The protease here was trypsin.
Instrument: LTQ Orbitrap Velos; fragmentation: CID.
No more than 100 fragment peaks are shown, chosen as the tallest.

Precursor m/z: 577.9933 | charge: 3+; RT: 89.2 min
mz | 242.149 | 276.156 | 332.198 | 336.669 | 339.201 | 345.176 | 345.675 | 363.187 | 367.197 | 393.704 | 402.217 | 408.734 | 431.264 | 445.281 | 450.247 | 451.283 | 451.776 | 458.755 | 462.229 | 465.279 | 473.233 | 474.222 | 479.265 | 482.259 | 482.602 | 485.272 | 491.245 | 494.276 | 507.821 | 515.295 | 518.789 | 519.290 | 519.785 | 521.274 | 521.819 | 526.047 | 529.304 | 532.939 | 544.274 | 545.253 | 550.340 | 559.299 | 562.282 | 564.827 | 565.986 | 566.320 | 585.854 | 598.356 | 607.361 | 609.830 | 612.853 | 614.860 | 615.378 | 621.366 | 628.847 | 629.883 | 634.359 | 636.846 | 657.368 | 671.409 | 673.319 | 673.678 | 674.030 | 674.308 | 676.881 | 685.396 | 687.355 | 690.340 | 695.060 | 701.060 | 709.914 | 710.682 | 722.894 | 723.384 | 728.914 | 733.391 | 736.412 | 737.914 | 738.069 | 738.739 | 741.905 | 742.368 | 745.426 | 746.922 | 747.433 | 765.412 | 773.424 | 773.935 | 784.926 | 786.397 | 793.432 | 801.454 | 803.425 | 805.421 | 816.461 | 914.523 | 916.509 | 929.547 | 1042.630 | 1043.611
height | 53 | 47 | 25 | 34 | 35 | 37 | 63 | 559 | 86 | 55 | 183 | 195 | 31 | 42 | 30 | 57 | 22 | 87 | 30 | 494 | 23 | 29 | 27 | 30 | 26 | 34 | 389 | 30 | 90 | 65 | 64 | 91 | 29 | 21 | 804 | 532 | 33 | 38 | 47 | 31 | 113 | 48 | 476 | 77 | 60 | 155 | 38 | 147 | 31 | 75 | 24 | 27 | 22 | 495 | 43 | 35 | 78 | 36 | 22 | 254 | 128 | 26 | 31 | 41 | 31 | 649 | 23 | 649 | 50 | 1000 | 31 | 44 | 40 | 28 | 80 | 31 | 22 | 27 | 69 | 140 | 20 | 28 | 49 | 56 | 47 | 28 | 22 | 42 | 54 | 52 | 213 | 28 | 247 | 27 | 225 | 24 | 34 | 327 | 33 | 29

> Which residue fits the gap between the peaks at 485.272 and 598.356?
The two peaks differ by 113.084; this matches leucine or isoleucine (L/I), residue mass 113.084.

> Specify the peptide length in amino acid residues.
It contains 15 residues.

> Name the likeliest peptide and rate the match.
KQDLIFAILQAQSEK
ID confidence: confident

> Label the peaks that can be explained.
internal-LQ (242.149), y2 (276.156), internal-IFA (332.198), y6-18^2 (336.669), y3-18 (345.176), y6^2 (345.675), y3 (363.187), y7-17^2 (393.704), y7^2 (402.217), b7^2 (408.734), internal-LIFA (445.281), y8-17^2 (450.247), y8^2 (458.755), b8^2 (465.279), y4-18 (473.233), y4-17 (474.222), b4 (485.272), y4 (491.245), y9^2 (494.276), b9^2 (521.819), y5-18 (544.274), y5-17 (545.253), y10-17^2 (559.299), y5 (562.282), b10^2 (585.854), b5 (598.356), b11-17^2 (612.853), b11^2 (621.366), y6-17 (673.319), b12-17^2 (676.881), b12^2 (685.396), y6 (690.340), b13^2 (728.914), b6 (745.426), b14-17^2 (784.926), y7-17 (786.397), b14^2 (793.432), y7 (803.425), b7 (816.461), y8 (916.509), b8 (929.547), b9 (1042.630)

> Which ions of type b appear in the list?
b4, b5, b6, b7, b8, b9, b10, b11, b12, b13 and b14.

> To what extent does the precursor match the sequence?
The calculated value is m/z 577.9928, and the resulting error is +0.8 ppm.

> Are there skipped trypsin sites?
1: after K1.